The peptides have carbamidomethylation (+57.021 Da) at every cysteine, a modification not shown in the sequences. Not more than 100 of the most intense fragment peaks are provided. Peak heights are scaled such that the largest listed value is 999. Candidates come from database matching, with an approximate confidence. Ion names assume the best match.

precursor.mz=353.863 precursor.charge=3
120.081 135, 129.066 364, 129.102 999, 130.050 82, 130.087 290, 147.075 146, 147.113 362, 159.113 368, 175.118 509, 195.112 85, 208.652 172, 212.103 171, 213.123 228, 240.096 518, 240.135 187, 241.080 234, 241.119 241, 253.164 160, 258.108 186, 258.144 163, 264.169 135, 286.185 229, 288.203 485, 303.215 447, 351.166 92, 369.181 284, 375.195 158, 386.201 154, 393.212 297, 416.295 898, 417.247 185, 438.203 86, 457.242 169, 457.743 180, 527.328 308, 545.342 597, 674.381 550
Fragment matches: 147.113 is y1+ +K | 303.215 is y2+ +R | 416.295 is y3+ +L | 208.652 is y3++ | 545.342 is y4+ +E | 674.381 is y5+ +E | 258.144 is b2+ +KE | 386.201 is b3+ +Q | 457.242 is b7++ | 129.102 is y1-H2O+ | 130.087 is y1-NH3+ | 286.185 is y2-NH3+ | 527.328 is y4-H2O+ | 264.169 is y4-H2O++ | 393.212 is y6-NH3++ | 240.135 is b2-H2O+ | 241.119 is b2-NH3+ | 369.181 is b3-NH3+ | 240.096 is internal-EQ-H2O | 258.108 is internal-EQ | 457.743 is b7++ M+1
Possible peptides:
1. KEQEELRK 99%
Modifications: none | Monoisotopic mass: 1058.5720 Da | Protein: GDP-fucose protein O-fucosyltransferase 2 (Pofut2, D3ZUN5) | Taxon: Rattus norvegicus | Neutral mass: 1058.567 Da | Residues whose order the peaks leave open: K1-E2

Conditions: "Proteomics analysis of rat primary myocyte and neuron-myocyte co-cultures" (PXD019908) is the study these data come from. This sample is of Rattus norvegicus origin. The study asks how sympathetic neurons affect cardiomyocyte network dynamics and conduction, using neonatal rat cardiomyocyte monocultures and sympathetic stellate neuron–cardiomyocyte co-cultures. Label-free proteomics compared co-cultures with myocyte monocultures. Only the co-culture runs are in this set. The proteins had been digested by trypsin. Analysis was carried out on Q Exactive.